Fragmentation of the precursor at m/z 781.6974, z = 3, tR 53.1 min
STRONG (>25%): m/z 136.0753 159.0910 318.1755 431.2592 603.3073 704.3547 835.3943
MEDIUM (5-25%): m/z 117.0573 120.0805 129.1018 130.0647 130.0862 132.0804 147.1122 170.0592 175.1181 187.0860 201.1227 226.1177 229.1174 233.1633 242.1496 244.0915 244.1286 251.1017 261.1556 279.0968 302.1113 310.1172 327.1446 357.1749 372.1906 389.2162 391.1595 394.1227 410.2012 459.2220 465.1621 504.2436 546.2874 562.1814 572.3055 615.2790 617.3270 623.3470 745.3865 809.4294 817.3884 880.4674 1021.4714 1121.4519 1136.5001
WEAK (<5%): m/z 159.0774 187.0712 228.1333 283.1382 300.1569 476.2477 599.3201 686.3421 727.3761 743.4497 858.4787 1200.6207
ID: IDQFLQLADYDWMTGDLGNK
Assignment confidence: 99%
Also possible: -
Measured neutral mass: 2342.070 Da
Order not shown by the fragments: I1-D2, L7-Y10
Annotated peaks:
m/z 120.0805: imm F
m/z 129.1018: y1-H2O
m/z 130.0862: y1-NH3
m/z 136.0753: imm Y
m/z 147.1122: y1
m/z 159.0774: int. TG
m/z 159.0910: imm W
m/z 187.0712: int. AD
m/z 201.1227: a2
m/z 229.1174: b2
m/z 242.1496: int. LQ
m/z 244.0915: int. DQ
m/z 244.1286: y2-NH3
m/z 251.1017: int. DY-CO
m/z 261.1556: y2
m/z 279.0968: int. DY
m/z 300.1569: int. LAD
m/z 302.1113: int. DW
m/z 318.1755: y3
m/z 357.1749: b3
m/z 389.2162: int. QFL
m/z 391.1595: int. DQF
m/z 394.1227: int. DYD
m/z 431.2592: y4
m/z 465.1621: int. ADYD
m/z 476.2477: a4
m/z 504.2436: b4
m/z 546.2874: y5
m/z 599.3201: b5-H2O
m/z 603.3073: y6
m/z 617.3270: b5
m/z 686.3421: y7-H2O
m/z 704.3547: y7
m/z 727.3761: b6-H2O
m/z 745.3865: b6
m/z 817.3884: y8-H2O
m/z 835.3943: y8
m/z 1021.4714: y9
m/z 1136.5001: y10

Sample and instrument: Derived from Homo sapiens. The digestion used trypsin. Ion dissociation was performed by HCD.